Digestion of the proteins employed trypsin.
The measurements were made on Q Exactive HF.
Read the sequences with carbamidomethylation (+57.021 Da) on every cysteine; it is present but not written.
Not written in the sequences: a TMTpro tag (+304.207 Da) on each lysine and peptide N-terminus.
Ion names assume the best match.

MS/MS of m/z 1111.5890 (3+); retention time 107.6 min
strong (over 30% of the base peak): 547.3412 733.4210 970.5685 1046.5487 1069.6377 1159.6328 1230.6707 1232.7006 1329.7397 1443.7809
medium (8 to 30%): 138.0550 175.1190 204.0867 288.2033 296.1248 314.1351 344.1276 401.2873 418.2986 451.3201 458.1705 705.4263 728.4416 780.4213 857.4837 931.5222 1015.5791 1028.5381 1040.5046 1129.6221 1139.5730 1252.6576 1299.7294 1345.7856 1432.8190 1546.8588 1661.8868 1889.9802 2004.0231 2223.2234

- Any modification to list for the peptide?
  No modifications to list.

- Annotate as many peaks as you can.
  y1 175.1190 | y2 288.2033 | y3 401.2873 | y6 728.4416 | y7 857.4837 | y8 970.5685 | y9 1069.6377 | y10 1232.7006 | y11 1345.7856 | y12 1432.8190 | y13 1546.8588 | y14 1661.8868 | y16 1889.9802 | y17 2004.0231 | b1 418.2986 | b2 547.3412 | b3 733.4210 | b5 931.5222 | b6 1046.5487 | b7 1159.6328 | b8 1230.6707 | b9 1329.7397 | b10 1443.7809 | b6-H2O 1028.5381 | a3 705.4263 | internal-PTD-H2O 296.1248 | internal-PTD 314.1351 | internal-PMD 344.1276 | internal-NPMD 458.1705

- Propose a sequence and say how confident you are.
  1) LEWPTDLAVNPMDNSLYVLENNVILR (99%)
Another precursor seems to contribute: AFADAMEVIPSTLAENAGLNPISTVTELR, charge 3, m/z 1112.26; its peaks: b5 780.4213 | y9 1015.5791 | b7 1040.5046 | y10 1129.6221 | b8 1139.5730 | b9 1252.6576 | y12 1299.7294